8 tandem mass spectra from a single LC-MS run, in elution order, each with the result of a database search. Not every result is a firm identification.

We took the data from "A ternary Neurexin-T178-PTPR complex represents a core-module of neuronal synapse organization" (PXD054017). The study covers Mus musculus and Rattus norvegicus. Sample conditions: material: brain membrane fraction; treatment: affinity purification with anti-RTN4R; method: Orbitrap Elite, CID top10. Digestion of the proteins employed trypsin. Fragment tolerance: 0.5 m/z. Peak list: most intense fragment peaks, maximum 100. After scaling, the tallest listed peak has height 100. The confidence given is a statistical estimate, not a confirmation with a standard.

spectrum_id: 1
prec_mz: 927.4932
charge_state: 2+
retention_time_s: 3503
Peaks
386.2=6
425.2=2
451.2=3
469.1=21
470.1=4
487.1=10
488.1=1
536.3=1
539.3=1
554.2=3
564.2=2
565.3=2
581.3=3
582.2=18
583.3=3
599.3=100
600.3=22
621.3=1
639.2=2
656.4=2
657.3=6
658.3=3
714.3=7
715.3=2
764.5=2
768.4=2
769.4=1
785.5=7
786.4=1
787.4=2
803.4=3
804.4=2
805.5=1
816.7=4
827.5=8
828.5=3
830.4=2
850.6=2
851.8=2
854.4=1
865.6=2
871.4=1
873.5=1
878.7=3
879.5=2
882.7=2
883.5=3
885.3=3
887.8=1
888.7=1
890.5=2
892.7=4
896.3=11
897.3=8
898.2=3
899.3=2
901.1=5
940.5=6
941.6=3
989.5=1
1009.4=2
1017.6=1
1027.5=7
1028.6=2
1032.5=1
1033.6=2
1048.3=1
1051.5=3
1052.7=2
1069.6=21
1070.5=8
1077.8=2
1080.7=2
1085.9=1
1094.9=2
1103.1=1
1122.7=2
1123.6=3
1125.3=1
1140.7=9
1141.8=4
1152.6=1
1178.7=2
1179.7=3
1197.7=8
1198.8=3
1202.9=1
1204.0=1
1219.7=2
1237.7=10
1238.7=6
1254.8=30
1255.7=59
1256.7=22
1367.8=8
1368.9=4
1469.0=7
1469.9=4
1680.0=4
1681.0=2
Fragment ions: 599.3 -> y5; 1255.7 -> b11; 1254.8 -> y11; 600.3 -> b5; 1256.7 -> b11 13C; 1069.6 -> y9; 469.1 -> b4-H2O; 582.2 -> b5-H2O; 1237.7 -> b11-H2O or y11-NH3; 487.1 -> b4; 1140.7 -> b10; 827.5 -> y7; 1197.7 -> y10; 1070.5 -> y9 13C; 1367.8 -> y12; 714.3 -> y6; 1027.5 -> b9; 785.5 -> b7; 657.3 -> b6; 386.2 -> b3; 940.5 -> y8; 1368.9 -> y12 13C; 1680.0 -> b15; 1141.8 -> b10 13C; 1051.5 -> y9-H2O; 941.6 -> y8 13C; 1198.8 -> y10 13C; 1123.6 -> b10-NH3; 828.5 -> y7 13C; 1179.7 -> y10-H2O; 581.3 -> y5-H2O; 658.3 -> b6 13C; 639.2 -> b6-H2O; 1028.6 -> b9 13C; 715.3 -> y6 13C; 1681.0 -> b15 13C; 1009.4 -> b9-H2O; 488.1 -> b4 13C; 786.4 -> b7 13C
Call: (+27.99)-GHYTIGKEIIDPVLDR
Reliability: fairly high, 85%
Other possibilities: another sequence or form (very low, 15%)

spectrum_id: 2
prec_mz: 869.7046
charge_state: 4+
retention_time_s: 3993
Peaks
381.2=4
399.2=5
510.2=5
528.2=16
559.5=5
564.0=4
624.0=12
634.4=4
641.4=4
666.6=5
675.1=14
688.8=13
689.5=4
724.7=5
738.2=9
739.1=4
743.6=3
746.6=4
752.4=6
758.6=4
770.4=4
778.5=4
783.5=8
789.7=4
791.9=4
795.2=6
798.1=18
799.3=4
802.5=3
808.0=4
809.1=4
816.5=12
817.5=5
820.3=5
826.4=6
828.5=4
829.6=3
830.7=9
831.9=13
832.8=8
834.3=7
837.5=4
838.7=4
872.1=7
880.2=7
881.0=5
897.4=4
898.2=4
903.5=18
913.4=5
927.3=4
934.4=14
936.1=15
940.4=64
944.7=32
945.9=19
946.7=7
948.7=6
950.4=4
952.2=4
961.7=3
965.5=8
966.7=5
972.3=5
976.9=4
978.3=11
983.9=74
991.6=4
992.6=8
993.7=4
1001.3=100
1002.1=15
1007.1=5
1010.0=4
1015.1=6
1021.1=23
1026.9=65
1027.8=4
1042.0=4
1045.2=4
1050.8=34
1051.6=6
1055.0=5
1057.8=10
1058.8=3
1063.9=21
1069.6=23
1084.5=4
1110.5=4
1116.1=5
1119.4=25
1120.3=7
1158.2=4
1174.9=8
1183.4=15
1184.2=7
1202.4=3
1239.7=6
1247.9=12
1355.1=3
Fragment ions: 1001.3 -> y16++; 983.9 -> y24+++; 1026.9 -> y25+++; 1050.8 -> y17++; 944.7 -> y15++; 1119.4 -> y18++; 1069.6 -> y26+++; 903.5 -> y22+++; 528.2 -> b4; 1183.4 -> y19++; 688.8 -> b11++ or y11++; 831.9 -> y20+++; 816.5 -> y13++ or y7-NH3; 1239.7 -> b10; 641.4 -> b5; 634.4 -> y5
Call: (+27.99)-ELQELQTIKQHVLQQQQEERQAQFALQR
Reliability: medium, 80%
Other possibilities: another sequence or form (very low, 20%)

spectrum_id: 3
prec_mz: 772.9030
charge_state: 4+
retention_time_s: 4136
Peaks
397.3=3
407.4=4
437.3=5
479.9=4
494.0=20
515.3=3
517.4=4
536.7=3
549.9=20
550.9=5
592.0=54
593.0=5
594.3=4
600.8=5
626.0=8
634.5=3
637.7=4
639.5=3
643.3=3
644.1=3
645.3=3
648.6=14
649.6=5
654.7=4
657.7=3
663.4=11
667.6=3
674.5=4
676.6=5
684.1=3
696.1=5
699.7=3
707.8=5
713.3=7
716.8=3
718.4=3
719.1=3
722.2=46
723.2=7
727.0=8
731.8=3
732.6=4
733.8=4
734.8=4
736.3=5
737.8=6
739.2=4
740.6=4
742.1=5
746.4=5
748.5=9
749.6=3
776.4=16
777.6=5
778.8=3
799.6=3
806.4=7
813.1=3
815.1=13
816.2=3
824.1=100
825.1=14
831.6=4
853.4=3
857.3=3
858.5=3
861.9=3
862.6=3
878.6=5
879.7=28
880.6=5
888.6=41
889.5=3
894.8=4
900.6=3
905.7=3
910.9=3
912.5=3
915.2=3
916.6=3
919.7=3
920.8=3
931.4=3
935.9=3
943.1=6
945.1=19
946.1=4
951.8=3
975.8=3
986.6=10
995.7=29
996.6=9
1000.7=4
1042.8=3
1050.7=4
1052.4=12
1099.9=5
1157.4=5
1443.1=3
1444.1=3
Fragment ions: 824.1 -> y15++; 722.2 -> b12++; 888.6 -> y16++; 995.7 -> y18++; 879.7 -> y16-H2O++; 549.9 -> y15+++; 494.0 -> b8++; 945.1 -> y17++; 776.4 -> b6; 648.6 -> y5 or b11-H2O++; 1052.4 -> y19++; 663.4 -> b5; 986.6 -> b8; 748.5 -> a6; 727.0 -> y13++; 626.0 -> y11++; 777.6 -> b6 13C; 397.3 -> b3
Call: (+27.99)-LRVEHLPLLTIEPPSDSSVELSDRSDR
Reliability: medium, 80%
Other possibilities: another sequence or form (very low, 20%)

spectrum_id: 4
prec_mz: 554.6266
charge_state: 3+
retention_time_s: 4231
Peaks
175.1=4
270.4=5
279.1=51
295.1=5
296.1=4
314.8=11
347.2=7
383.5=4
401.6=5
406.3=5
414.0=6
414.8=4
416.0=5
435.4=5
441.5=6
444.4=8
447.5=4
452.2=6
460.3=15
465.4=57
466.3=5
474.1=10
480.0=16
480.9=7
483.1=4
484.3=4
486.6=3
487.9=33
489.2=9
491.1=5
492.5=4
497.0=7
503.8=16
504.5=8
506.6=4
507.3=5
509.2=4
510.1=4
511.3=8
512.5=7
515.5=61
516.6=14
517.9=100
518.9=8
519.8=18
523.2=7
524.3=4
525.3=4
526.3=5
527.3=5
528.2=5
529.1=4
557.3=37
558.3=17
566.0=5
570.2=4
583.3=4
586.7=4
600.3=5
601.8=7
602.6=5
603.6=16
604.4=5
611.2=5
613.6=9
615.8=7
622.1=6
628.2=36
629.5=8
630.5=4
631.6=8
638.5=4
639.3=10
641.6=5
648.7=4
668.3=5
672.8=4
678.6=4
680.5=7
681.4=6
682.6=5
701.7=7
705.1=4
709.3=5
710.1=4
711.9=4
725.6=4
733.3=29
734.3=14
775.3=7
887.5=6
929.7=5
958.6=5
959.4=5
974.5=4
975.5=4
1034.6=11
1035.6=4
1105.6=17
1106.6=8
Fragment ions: 517.9 -> b8++; 465.4 -> y9++; 279.1 -> y5++; 557.3 -> y5; 628.2 -> y6; 733.3 -> b5; 1105.6 -> b9; 558.3 -> y5 13C; 460.3 -> y4; 734.3 -> b5 13C; 314.8 -> y6++; 1034.6 -> b8; 1106.6 -> b9 13C; 347.2 -> y3; 601.8 -> b10++; 887.5 -> b7; 1035.6 -> b8 13C; 175.1 -> y1
Call: LH(+57.02)FFMPGFAPLTAR
Reliability: low, 40%
Other possibilities: (+57.02)-LHFFMPGFAPLTAR (very low, 25%); LHFFM(+57.02)PGFAPLTAR (very low, 5%); another sequence or form (very low, 30%)

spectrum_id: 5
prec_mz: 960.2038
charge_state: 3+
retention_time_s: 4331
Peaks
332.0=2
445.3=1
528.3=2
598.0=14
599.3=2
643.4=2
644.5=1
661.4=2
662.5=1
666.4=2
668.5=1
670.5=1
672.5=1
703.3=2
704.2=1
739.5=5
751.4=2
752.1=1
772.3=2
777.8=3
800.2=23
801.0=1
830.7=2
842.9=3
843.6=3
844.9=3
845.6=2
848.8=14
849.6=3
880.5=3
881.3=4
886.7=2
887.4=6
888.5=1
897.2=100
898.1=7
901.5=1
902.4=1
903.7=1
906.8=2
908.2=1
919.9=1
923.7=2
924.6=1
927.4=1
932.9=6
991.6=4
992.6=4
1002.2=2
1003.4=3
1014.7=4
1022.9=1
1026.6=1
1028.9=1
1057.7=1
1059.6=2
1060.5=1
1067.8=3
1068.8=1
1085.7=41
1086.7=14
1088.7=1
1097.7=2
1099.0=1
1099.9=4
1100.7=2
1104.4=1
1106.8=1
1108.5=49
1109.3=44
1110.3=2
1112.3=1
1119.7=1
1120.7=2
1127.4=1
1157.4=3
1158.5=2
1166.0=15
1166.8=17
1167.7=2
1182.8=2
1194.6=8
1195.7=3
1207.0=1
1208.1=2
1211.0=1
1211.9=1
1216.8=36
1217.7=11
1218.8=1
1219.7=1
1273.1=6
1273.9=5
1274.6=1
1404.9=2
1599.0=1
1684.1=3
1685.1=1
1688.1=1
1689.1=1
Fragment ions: 897.2 -> y17++; 1085.7 -> b11; 1216.8 -> b24++; 800.2 -> y15++; 1086.7 -> b11 13C; 848.8 -> y16++; 598.0 -> y11++; 1194.6 -> y11; 887.4 -> y8; 932.9 -> y18++; 1273.1 -> b25++; 1014.7 -> b10; 1195.7 -> y11 13C; 1684.1 -> b17; 842.9 -> b17++; 1182.8 -> b12; 751.4 -> y14++; 888.5 -> y8 13C; 1685.1 -> b17 13C
Call: KLDTTLASALAPPPPPLPPLPSPC(+57.02)LADK at M+1
Reliability: high, 99%
Other possibilities: nothing close

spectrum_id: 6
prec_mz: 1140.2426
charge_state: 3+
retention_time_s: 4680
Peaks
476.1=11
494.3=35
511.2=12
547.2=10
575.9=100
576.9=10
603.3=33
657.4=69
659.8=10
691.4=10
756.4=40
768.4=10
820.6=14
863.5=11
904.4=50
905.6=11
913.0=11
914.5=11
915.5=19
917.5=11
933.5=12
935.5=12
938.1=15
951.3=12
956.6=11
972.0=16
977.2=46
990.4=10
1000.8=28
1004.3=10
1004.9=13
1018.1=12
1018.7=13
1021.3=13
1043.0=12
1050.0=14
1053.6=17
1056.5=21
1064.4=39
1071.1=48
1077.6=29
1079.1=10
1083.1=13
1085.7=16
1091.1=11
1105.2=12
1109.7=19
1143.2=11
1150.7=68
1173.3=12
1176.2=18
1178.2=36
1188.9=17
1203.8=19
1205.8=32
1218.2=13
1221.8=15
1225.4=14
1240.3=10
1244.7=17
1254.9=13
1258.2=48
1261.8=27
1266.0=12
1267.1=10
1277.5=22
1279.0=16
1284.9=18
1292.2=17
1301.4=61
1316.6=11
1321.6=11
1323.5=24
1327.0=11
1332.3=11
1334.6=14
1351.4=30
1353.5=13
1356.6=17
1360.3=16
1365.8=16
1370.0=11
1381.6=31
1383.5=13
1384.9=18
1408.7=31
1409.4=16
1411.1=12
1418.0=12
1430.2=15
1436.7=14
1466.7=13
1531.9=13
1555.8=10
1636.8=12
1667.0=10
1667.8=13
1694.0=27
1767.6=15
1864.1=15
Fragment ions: 575.9 -> y12++; 657.4 -> y7; 1150.7 -> y12; 904.4 -> b7; 1258.2 -> y24++; 1071.1 -> b18++; 977.2 -> y19++; 756.4 -> y8; 1064.4 -> b8; 1178.2 -> y23++; 603.3 -> b5; 1408.7 -> y26++; 1381.6 -> b24++; 1351.4 -> y25++; 1053.6 -> y11; 1430.2 -> b25++; 1864.1 -> b16; 1531.9 -> y28++; 1466.7 -> b12; 1636.8 -> b30++; 863.5 -> y17++; 913.0 -> y18++; 956.6 -> y10; 1332.3 -> b23++; 1079.1 -> y21++; 1555.8 -> y15
Call: (+27.99)-SIQFVDWC(+57.02)PTGFKVGINYQPPTVVPGGDLAK
Reliability: medium, 70%
Other possibilities: S(+27.99)IQFVDWC(+57.02)PTGFKVGINYQPPTVVPGGDLAK (very low, 10%); another sequence or form (very low, 20%)

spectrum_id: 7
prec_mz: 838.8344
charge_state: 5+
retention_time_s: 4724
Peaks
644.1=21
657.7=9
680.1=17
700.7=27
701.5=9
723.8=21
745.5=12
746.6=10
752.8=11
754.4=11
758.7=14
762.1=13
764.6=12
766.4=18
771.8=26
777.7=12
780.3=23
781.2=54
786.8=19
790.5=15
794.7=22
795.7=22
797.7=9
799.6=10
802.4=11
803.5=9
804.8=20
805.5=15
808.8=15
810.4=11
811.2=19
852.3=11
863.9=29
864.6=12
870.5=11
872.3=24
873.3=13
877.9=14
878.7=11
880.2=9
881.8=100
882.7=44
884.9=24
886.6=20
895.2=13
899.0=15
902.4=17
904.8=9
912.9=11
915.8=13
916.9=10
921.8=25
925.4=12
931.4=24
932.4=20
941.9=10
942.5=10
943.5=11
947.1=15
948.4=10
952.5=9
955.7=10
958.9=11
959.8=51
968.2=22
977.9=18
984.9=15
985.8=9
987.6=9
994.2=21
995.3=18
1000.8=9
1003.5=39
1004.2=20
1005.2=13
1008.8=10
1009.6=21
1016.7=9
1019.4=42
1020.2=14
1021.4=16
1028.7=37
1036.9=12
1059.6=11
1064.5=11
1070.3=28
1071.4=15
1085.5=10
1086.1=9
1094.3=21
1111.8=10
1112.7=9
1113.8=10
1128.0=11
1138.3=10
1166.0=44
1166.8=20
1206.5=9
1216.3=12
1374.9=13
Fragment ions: none
Call: no confident match

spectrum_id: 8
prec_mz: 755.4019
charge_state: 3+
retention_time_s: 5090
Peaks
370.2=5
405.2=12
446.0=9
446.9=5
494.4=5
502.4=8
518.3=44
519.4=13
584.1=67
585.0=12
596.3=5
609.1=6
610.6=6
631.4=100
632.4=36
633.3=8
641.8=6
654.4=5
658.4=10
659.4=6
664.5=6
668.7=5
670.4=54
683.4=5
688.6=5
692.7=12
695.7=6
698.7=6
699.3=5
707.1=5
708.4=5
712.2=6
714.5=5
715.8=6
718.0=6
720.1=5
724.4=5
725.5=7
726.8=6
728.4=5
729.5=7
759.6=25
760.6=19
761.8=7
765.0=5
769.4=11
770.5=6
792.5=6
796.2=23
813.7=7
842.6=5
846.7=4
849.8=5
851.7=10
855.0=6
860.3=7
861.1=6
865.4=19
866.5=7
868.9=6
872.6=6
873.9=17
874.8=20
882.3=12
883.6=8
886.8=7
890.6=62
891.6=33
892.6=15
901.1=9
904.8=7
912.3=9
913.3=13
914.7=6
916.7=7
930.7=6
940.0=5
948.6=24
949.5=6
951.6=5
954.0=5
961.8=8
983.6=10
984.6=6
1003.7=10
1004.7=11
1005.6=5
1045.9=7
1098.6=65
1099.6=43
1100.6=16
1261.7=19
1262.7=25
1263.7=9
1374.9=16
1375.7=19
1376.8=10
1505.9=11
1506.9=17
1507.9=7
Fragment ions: 631.4 -> y5 or b11++; 584.1 -> y9++; 1098.6 -> b10; 890.6 -> y7; 670.4 -> y17+++; 518.3 -> y4; 1099.6 -> b10 13C; 891.6 -> y7 13C; 759.6 -> y6; 1261.7 -> b11; 873.9 -> b15++; 1374.9 -> b12; 519.4 -> y4 13C; 405.2 -> y3; 769.4 -> b7; 1505.9 -> b13; 1004.7 -> y17++; 983.6 -> b9; 1003.7 -> y8; 446.0 -> y7++; 502.4 -> y8++; 930.7 -> b16++; 984.6 -> b9 13C; 872.6 -> y7-H2O; 770.5 -> b7 13C; 370.2 -> b3; 654.4 -> b6
Call: (+27.99)-LDLAGRDLTDYLMKILTER
Reliability: fairly high, 85%
Other possibilities: another sequence or form (very low, 15%)